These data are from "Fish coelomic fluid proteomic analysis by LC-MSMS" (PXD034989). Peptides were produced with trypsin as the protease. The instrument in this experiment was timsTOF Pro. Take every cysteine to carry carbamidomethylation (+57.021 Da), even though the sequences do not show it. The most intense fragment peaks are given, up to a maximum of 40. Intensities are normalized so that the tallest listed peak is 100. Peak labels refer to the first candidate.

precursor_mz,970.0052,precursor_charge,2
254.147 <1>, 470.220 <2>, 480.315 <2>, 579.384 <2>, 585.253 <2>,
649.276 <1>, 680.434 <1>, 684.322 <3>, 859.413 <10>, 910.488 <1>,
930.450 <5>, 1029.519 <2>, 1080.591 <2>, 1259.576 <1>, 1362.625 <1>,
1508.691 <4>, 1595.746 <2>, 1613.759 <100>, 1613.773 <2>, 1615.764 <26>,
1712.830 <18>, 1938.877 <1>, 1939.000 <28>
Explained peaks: 649.28 y5; 859.41 y7 +PL; 930.45 y8 +A; 1029.52 y9 +V; 1259.58 y11 +DD; 1613.76 y15; 1712.83 y16 +V; 480.32 b5; 579.38 b6 +V; 680.43 b7 +T; 910.49 b9 +DD; 1080.59 b11 +VA; 1595.75 y15-H2O; 1939.00 prec; 470.22 internal PGVTD; 585.25 internal PGVTDD
Possible peptides:
- ILVPGVTDDVAPLTEDER [99%]
Chemical formula: C84H139N21O31; Theoretical neutral mass: 1937.9946 Da; Precursor mass error: +0.6 ppm; Explained intensity: 82%; Bonds covered: 9 of 17; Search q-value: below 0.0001; Residues whose order the peaks leave open: P4-G5, P12-L13, T14-R18